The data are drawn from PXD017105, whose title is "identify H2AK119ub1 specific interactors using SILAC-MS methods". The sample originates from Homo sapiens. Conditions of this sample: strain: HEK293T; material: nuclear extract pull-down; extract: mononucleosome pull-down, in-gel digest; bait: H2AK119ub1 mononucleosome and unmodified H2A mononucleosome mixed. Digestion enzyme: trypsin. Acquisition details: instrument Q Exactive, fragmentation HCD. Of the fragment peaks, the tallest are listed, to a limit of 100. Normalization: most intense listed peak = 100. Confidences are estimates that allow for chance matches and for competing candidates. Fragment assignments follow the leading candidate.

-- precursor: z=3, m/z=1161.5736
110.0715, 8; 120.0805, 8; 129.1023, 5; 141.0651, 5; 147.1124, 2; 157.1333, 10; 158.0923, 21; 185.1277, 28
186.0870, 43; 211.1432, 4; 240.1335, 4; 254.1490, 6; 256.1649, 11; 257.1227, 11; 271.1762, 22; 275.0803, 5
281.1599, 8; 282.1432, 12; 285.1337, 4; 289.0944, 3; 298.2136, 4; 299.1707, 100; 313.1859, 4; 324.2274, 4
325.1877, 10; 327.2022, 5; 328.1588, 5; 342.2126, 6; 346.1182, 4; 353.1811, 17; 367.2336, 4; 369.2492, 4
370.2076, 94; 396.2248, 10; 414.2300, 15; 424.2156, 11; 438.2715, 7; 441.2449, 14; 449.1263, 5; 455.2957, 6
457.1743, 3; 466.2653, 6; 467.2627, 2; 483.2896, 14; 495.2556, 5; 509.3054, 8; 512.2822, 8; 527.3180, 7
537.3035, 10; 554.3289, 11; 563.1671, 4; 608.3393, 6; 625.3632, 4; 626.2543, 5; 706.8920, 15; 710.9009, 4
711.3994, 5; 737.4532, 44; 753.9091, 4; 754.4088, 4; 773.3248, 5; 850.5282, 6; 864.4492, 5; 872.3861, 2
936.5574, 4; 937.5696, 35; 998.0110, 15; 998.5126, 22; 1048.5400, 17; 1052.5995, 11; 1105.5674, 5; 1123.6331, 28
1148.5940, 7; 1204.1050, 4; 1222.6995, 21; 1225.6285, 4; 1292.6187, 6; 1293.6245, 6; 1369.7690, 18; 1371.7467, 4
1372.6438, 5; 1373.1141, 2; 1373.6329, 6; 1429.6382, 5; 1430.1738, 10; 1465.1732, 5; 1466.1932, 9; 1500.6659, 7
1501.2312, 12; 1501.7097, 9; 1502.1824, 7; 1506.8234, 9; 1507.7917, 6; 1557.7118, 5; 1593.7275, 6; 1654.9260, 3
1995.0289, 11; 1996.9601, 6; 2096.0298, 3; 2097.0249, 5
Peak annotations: 299.1707 = b3, 370.2076 = b4, 737.4532 = y6, 186.0870 = b2, 937.5696 = y8, 185.1277 = y1, 1123.6331 = y10, 998.5126 = y17 2+ isotope, 271.1762 = a3, 158.0923 = a2, 1222.6995 = y11, 1369.7690 = y12, 353.1811 = b4-NH3, 1048.5400 = y18 2+, 998.0110 = y17 2+, 414.2300 = y3, 483.2896 = b5, 282.1432 = b3-NH3, 256.1649 = ALA internal, 1995.0289 = y17, 257.1227 = AAN internal, 554.3289 = b6, 1052.5995 = y9, 537.3035 = b6-NH3, 396.2248 = y3-H2O, 1506.8234 = y13, 120.0805 = imm(F), 509.3054 = y4-H2O, 281.1599 = b3-H2O, 110.0715 = imm(H), 527.3180 = y4, 1148.5940 = y20 2+, 466.2653 = b5-NH3, 1373.6329 = b25 2+, 342.2126 = a4, 850.5282 = y7, 608.3393 = b7-NH3, 1292.6187 = y22 2+, 455.2957 = a5, 1372.6438 = y23 2+, 2097.0249 = y18 isotope, 275.0803 = NC(cam) internal, 327.2022 = AIAA internal, 626.2543 = PDEFH internal, 773.3248 = PDEFHF internal, 449.1263 = C(cam)C(cam)Q internal, 1465.1732 = y25 2+, 211.1432 = LP internal, 313.1859 = y2, 369.2492 = ALAI internal, 346.1182 = ANC(cam) internal, 754.4088 = y13 2+ isotope, 753.9091 = y13 2+, 563.1671 = NC(cam)C(cam)Q internal, 285.1337 = FH internal, 324.2274 = LPL internal, 298.2136 = LAI internal, 625.3632 = b7, 1204.1050 = y21-NH3 2+, 289.0944 = C(cam)Q internal, 2096.0298 = y18
Leading candidate: NALAIAANC(cam)C(cam)QSITPDEFHFVADSLPLLTQR(+10) (99%)
Mods: carbamidomethylation on C9, carbamidomethylation on C10 and a heavy SILAC label on R31; Formula: C145[13C]6H238N38[15N]4O48S2; Monoisotopic mass: 3481.6998 Da; Error: -0.2 ppm; Protein's organism: Homo sapiens; Precursor neutral mass: 3481.699 Da